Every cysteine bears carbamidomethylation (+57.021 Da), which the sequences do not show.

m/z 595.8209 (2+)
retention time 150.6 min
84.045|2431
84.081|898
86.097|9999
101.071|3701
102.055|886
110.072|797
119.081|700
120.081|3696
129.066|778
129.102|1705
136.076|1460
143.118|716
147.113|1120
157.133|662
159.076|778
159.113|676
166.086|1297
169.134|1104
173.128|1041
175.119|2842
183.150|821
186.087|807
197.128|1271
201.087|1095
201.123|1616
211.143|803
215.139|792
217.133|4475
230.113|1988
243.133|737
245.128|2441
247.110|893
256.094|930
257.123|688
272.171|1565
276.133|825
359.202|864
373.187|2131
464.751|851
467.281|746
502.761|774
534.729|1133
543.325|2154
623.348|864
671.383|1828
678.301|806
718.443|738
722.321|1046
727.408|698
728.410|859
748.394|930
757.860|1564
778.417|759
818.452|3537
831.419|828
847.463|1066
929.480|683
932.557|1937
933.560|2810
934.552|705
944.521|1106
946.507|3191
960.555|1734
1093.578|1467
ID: PFQFQSALPR
Probability: 0.99
Mods: none
Matched intensity: 52%
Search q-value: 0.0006
Precursor neutral mass: 1189.627 Da
Fragment matches: 84.05 is immonium Q-NH3; 86.10 is immonium L/I; 101.07 is immonium Q; 120.08 is immonium F; 159.08 is SA internal; 175.12 is y1+; 183.15 is LP-CO internal; 211.14 is LP internal; 217.13 is a2+; 245.13 is b2+; 272.17 is y2+; 276.13 is FQ internal; 373.19 is b3+; 464.75 is y8-H2O++; 543.33 is y5+; 671.38 is y6+; 818.45 is y7+; 929.48 is y8-NH3+; 946.51 is y8+; 1093.58 is y9+

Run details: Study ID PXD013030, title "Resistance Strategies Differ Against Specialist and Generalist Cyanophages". Recorded for this sample: organism: Synechococcus; treatment: uninfected. Proteins were subjected to digestion with trypsin. These are HCD spectra acquired on Q Exactive.